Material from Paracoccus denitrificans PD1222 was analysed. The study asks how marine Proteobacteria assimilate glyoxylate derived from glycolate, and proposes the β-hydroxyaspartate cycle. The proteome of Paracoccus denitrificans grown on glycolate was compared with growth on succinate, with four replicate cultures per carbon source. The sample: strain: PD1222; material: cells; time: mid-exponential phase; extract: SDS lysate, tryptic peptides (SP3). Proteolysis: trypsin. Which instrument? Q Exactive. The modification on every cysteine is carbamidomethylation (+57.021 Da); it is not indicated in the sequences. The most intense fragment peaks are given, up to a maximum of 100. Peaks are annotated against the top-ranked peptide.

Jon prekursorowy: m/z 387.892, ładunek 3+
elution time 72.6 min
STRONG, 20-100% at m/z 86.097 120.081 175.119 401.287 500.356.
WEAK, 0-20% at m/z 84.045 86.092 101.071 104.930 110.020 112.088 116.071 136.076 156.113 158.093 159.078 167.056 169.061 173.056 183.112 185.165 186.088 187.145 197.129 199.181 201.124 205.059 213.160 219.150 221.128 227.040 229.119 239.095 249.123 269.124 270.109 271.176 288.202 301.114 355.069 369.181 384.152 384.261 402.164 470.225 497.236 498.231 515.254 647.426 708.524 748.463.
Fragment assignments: {"175.119": "y1", "288.202": "y2", "401.287": "y3", "500.356": "y4", "647.426": "y5", "229.119": "b2", "158.093": "y1-NH3", "271.176": "y2-NH3", "384.261": "y3-NH3", "497.236": "b5-H2O", "201.124": "a2", "173.056": "internal DG", "185.165": "internal VI-CO", "186.088": "internal GQ", "213.160": "internal VI", "221.128": "internal TF-CO", "249.123": "internal TF", "301.114": "internal DGQ", "402.164": "internal DGQT", "84.045": "imm. Q-NH3", "86.097": "imm. L/I", "101.071": "imm. Q", "112.088": "imm. R-NH3", "120.081": "imm. F"}
Candidate sequences:
1. LDGQTFVIIR | 99%
PTMs: none
Chemical formula: C53H88N14O15
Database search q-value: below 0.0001
Protein match: Large ribosomal subunit protein bL9 (rplI, A1B0F6)
Residues: 72-81
Order not shown by the fragments: L1-D2, G3-T5